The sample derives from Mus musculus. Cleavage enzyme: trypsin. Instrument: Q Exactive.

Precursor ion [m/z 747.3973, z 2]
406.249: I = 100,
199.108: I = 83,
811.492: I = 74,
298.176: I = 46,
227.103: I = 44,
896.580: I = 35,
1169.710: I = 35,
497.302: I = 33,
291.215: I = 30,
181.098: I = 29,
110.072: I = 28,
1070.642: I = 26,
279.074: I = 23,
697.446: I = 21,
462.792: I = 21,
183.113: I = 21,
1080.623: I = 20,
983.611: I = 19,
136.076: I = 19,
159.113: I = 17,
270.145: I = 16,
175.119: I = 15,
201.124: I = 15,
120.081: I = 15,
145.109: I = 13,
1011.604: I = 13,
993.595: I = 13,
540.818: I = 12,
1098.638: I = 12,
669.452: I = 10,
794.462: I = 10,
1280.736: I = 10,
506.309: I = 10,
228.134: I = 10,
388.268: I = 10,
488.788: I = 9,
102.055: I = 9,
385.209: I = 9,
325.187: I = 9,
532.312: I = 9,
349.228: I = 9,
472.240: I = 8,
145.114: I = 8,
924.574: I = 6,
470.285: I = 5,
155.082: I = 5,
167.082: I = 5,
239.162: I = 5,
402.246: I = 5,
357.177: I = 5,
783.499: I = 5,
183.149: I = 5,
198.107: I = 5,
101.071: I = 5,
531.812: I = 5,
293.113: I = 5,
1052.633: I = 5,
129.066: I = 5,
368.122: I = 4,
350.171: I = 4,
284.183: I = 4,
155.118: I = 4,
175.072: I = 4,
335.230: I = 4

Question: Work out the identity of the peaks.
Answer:
* 697.45 = b5
* 811.49 = b6
* 406.25 = b6 2+
* 924.57 = b7
* 462.79 = b7 2+
* 1011.60 = b8
* 506.31 = b8 2+
* 1098.64 = b9
* 199.11 = y2-H3PO4
* 279.07 = y2-H2O
* 298.18 = y3-H3PO4
* 385.21 = y4-H3PO4
* 472.24 = y5-H3PO4
* 470.29 = b3-NH3
* 794.46 = b6-NH3
* 993.60 = b8-H2O
* 497.30 = b8-H2O 2+
* 1080.62 = b9-H2O
* 540.82 = b9-H2O 2+
* 1280.74 = b11-H3PO4
* 669.45 = a5
* 783.50 = a6
* 896.58 = a7
* 983.61 = a8
* 1070.64 = a9
* 175.07 = internal-SS
* 183.11 = internal-LS-H2O
* 201.12 = internal-LS
* 228.13 = internal-LN
* 325.19 = internal-PLN
* 368.12 = internal-SVT(+79.97)
* 145.11 = tag ion

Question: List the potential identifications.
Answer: (+144.10)-RVSPLNLSSVT(+79.97)P (confidence 98%)

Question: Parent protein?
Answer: Cell division cycle protein 23 homolog (Cdc23, Q8BGZ4), residues 586 to 597.

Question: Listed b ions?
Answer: b5, b6, b7, b8 and b9.

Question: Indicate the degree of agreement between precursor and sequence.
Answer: The deviation from the calculated m/z of 747.3959 is +1.9 ppm.

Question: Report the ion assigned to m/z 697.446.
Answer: m/z 697.446 = b5; the first 5 residues (RVSPL), charge 1+.